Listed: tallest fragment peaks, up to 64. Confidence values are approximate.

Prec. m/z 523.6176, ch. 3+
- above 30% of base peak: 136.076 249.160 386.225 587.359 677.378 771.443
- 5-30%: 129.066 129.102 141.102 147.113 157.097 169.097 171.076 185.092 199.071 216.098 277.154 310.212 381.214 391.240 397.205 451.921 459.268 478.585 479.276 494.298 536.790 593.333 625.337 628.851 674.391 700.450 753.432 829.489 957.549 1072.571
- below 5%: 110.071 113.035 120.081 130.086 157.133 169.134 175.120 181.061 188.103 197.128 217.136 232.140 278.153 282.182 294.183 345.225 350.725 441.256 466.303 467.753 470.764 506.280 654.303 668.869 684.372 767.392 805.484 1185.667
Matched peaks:
175.120 y1 +R
232.140 y2 +G
345.225 y3 +L
459.268 y4 +N
587.359 y5 +K
294.183 y5²⁺
700.450 y6 +L
350.725 y6²⁺
829.489 y7 +E
957.549 y8 +Q
479.276 y8²⁺
1072.571 y9 +D
536.790 y9²⁺
1185.667 y10 +I
593.333 y10²⁺
628.851 y11²⁺ +A
677.378 y12²⁺ +P
451.921 y12³⁺
216.098 b2 +TN
441.256 y4-H2O
470.764 y8-NH3²⁺
668.869 y12-NH3²⁺
199.071 b2-NH3
188.103 a2
282.182 internal PAI
397.205 internal PAID
Best candidate: TNPAIDQELKNLGR
Confidence in the match: 0.99
Could also be: nothing close
Error: -0.5 ppm | Matched intensity: 38% | Bonds covered: 12 of 13 | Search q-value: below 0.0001 | Protein: Thiol:disulfide interchange protein-like protein (Amuc_0343, B2UMX6) | Precursor neutral mass: 1567.831 Da

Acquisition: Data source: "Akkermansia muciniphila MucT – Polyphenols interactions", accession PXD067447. The material is from Akkermansia muciniphila ATCC BAA-835. Experimental condition: strain: MucT (ATCC BAA-835); material: cells; medium: basal medium; treatment: vehicle control; time: 21 h. Peptides were produced with trypsin as the protease. Run on Orbitrap Exploris 480, fragmented with HCD.